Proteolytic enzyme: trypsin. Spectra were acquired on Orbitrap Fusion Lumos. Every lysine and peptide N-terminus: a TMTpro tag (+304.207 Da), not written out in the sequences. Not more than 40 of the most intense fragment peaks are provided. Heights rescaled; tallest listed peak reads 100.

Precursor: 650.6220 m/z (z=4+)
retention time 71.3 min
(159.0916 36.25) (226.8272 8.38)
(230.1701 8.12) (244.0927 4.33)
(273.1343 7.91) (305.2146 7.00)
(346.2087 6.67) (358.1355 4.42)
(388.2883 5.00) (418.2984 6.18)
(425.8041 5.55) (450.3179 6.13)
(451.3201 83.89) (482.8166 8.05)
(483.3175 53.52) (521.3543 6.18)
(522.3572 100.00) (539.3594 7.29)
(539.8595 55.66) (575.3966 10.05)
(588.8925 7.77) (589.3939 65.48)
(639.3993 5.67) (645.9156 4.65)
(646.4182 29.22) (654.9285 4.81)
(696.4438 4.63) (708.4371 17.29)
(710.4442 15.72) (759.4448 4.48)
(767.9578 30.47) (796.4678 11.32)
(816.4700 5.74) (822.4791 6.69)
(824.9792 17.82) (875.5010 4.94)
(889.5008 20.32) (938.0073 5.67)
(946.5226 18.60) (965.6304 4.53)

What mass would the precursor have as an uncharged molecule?
Computed: 2598.459 Da. Method: (m/z − 1.00728) × 4.

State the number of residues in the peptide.
Its length is 15 residues.

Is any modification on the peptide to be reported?
The answer is no.

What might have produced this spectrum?
#1 LKDLVNQDGGENWAK | very strong

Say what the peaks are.
y2 at 522.3572 | y1 at 451.3201 | b5^2+ at 589.3939 | b4^2+ at 539.8595 | b3^2+ at 483.3175 | imm(W) at 159.0916 | b8^2+ at 767.9578 | b6^2+ at 646.4182 | b11^2+ at 889.5008 | b12^2+ at 946.5226 | b10^2+ at 824.9792 | y3 at 708.4371 | b7^2+ at 710.4442 | b9^2+ at 796.4678 | cleaved tag at 305.2146 | y4 at 822.4791 | y3-NH3^2+ at 346.2087 | b1 at 418.2984 | b10-NH3^2+ at 816.4700 | b12-NH3^2+ at 938.0073 | b2^2+ at 425.8041 | b3 at 965.6304 | b8-NH3^2+ at 759.4448 | int(NQD) at 358.1355 | int(QD) at 244.0927

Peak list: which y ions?
y1, y2, y3 and y4.

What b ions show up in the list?
b1, b2, b3, b4, b5, b6, b7, b8, b9, b10, b11 and b12.

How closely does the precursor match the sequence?
We calculate m/z 650.6220, so the error is +0.1 ppm.

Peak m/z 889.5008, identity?
m/z 889.5008 is assigned as b11^2+, that is, the first 11 residues (LKDLVNQDGGE), charge 2+.